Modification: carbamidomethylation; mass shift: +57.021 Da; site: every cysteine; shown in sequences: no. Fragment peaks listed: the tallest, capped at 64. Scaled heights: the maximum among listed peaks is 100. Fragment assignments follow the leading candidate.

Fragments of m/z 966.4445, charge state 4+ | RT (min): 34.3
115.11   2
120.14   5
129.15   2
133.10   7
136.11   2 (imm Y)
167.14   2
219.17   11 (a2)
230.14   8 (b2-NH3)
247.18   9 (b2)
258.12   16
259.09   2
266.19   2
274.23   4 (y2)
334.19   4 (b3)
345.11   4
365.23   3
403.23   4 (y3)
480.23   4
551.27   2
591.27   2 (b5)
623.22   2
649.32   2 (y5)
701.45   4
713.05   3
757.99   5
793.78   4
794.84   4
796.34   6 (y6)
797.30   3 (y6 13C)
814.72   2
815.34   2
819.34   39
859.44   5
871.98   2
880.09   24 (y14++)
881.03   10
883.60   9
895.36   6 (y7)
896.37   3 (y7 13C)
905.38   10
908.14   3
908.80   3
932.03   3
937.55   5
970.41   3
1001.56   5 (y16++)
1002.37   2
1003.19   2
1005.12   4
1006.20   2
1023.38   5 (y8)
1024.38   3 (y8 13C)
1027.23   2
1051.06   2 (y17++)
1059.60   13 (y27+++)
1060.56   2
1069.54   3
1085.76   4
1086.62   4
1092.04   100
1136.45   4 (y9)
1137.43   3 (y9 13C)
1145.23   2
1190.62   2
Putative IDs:
1) FVSPCPPAVDAPMDDYVKDPMEHQLQVFMDEVR (secure, 99%)
Precursor error: -0.6 ppm
Backbone bonds with an ion: 14 of 32
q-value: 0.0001
Protein: Eukaryotic translation initiation factor 3 subunit L (eIF3l, Q9VTU4)
Protein positions: 392-424
Order not shown by the fragments: F1-V2, P4-C5, P7-Y16, K18-D19, P20-Q24, M29-D30, V32-R33

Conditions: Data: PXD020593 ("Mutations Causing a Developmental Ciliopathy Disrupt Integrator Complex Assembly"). Species listed for the study: Drosophila melanogaster and Homo sapiens. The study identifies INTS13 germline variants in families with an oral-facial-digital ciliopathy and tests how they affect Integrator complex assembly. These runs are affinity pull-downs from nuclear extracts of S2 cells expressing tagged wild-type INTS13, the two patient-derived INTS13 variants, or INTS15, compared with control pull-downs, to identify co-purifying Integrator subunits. Recorded for this sample: strain: S2. Proteins were proteolysed with trypsin. MS/MS acquired on Orbitrap Fusion. Fragment tolerance: 0.5 m/z.